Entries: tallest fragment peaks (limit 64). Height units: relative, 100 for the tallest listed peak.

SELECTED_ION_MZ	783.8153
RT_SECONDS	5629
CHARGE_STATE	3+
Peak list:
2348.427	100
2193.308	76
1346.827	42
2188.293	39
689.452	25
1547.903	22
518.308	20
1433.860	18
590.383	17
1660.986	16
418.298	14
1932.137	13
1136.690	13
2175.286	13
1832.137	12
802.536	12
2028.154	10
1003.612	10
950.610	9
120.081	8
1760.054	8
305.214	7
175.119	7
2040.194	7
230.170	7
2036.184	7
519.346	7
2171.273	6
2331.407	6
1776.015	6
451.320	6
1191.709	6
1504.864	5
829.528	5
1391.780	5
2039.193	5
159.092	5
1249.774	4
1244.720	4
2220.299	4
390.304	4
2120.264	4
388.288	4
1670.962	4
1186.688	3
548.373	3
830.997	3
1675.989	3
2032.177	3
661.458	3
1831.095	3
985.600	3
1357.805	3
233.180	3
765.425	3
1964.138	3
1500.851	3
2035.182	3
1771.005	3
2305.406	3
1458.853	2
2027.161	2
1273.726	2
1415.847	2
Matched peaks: imm F at 120.08, imm W at 159.09, y1 at 175.12, tag ion at 305.21, a1 at 390.30, b1 at 418.30, y4 at 518.31, b2 at 519.35, b3 at 590.38, a4 at 661.46, b4 at 689.45, b5 at 802.54, int(PLWK[TMTpro]) at 829.53, y11++ at 831.00, y5 at 950.61, b7-H2O at 985.60, b7 at 1003.61, y6 at 1136.69, y7 at 1249.77, y8 at 1346.83, y9-H2O at 1415.85, y9 at 1433.86, y10 at 1547.90, y11 at 1660.99, y12 at 1760.05, y13 at 1831.10, b11 at 1832.14, y14 at 1932.14
Suggested sequence: [TMTpro]-LTAVLNSPLWK[TMTpro]PVFR
ID confidence: very strong, 99%
Precursor mass error: +0.5 ppm; Matched intensity: 46%; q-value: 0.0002; Neutral mass: 2348.424 Da; Residues the ladder does not order: P12-F14

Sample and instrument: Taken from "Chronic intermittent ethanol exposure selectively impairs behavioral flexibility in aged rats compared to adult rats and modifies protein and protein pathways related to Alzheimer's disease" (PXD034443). Sampled organism(s): Rattus norvegicus. Conditions of this sample: material: hippocampus; time: young adult (8 weeks old at start); tmt mix: ethanol gavage and water gavage rats; fraction: 14. Digestion: trypsin. Source instrument: Q Exactive HF.